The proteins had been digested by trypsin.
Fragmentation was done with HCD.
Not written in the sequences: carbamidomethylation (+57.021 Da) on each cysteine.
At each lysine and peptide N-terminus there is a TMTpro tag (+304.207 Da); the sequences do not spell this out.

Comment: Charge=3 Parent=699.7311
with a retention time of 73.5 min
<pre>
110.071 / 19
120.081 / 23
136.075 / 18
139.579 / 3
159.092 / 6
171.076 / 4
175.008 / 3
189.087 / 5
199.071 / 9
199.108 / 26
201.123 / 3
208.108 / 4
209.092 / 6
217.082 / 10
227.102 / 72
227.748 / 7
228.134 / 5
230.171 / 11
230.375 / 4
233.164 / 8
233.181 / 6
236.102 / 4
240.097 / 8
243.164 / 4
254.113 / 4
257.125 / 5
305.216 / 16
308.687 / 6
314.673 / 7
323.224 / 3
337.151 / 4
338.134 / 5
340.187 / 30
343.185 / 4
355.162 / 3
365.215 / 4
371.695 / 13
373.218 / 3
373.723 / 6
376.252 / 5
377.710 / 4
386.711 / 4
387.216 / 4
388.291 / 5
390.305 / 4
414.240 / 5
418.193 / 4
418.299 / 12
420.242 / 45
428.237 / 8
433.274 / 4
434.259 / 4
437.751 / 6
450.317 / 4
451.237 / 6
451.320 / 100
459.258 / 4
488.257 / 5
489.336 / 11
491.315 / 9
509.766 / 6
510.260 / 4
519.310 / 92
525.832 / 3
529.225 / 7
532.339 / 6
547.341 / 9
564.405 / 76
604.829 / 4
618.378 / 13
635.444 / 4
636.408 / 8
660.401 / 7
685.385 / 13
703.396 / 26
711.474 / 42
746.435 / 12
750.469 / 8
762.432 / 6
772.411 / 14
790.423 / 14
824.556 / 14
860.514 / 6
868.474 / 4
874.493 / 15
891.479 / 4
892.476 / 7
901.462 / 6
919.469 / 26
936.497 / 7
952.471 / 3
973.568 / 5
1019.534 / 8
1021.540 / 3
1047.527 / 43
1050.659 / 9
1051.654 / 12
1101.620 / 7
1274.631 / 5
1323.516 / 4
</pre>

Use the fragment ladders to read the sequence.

Precursor (3+) at m/z 699.7311: neutral mass 2096.171 Da.

From the C-terminus, the y series, with water plus one proton (19.018) as its origin:
y1 451.320: +432.302 = K(+304.21)
y2 564.405: +113.085 = L/I
y3 711.474: +147.069 = F
y4 824.556: +113.082 = L/I
y6 1050.659: +226.103 = a mass that would fit E + P
What is left from the last y ion to MH+: 1046.52 = residues not identified by this step

b series read N-terminus first; origin at a proton (1.007):
b1 420.242: +419.235 = D with the terminal +304.21
b2 519.310: +99.068 = V
b4 703.396: +184.086 = a mass that would fit P + S
b5 790.423: +87.027 = S
b6 919.469: +129.046 = E
b7 1047.527: +128.058 = Q

Combined: DV[gap 184.086]SEQ[gap 226.103]LFLK. These steps give only the mass of each gap. L is written for L/I.

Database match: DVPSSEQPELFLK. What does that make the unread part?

PS weighs 184.085, for the gap of 184.086.
PE weighs 226.095, for the gap of 226.103.
The whole peptide comes to 2096.165 Da, against 2096.171 measured.

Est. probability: 0.99
What each peak is: 120.081 (imm. F), 189.087 (internal SE-CO), 199.071 (internal SE-H2O), 199.108 (internal PE-CO), 209.092 (internal PE-H2O), 217.082 (internal SE), 227.102 (internal PE), 305.216 (whole tag), 337.151 (internal EQP-H2O), 340.187 (internal PEL), 355.162 (internal EQP), 420.242 (b1), 451.320 (y1), 491.315 (a2), 519.310 (b2), 525.832 (y6++), 529.225 (internal PSSEQ), 564.405 (y2), 685.385 (b4-H2O), 703.396 (b4), 711.474 (y3), 762.432 (a5), 772.411 (b5-H2O), 790.423 (b5), 824.556 (y4), 891.479 (a6), 901.462 (b6-H2O), 919.469 (b6), 1019.534 (a7), 1047.527 (b7), 1050.659 (y6)